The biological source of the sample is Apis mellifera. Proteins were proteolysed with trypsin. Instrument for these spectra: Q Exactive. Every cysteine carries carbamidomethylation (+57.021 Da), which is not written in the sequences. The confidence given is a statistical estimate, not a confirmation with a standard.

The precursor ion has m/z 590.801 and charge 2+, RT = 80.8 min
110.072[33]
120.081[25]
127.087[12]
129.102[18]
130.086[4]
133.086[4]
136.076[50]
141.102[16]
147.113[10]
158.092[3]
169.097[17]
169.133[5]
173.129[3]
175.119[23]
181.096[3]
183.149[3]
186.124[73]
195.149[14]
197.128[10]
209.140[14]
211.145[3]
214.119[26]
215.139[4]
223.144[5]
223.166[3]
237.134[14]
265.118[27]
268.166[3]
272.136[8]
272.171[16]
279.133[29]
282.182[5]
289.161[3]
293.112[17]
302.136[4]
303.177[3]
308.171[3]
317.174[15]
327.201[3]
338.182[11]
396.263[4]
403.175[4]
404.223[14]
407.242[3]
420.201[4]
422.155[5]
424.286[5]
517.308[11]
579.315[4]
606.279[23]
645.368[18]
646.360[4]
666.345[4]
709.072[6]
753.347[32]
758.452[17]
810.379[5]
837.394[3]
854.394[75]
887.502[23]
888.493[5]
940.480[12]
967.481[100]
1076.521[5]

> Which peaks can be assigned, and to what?
175.119: y1
289.161: y2
420.201: y3
606.279: y4
753.347: y5
854.394: y6
967.481: y7
214.119: b2
327.201: b3
158.092: y1-NH3
272.136: y2-NH3
403.175: y3-NH3
186.124: a2
197.128: internal LT-H2O
215.139: internal LT
120.081: imm. F

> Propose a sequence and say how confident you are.
NVLTFWMNR, probability 99%

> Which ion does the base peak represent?
m/z: 967.481 | Ion: y7 | Description: the last 7 residues (LTFWMNR), charge 1+

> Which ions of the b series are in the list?
b2 and b3.

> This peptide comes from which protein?
alpha-glucosidase (hbg2, A0A8U0WQC4), residues 207 to 215.

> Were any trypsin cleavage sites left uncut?
Missed cleavages: none.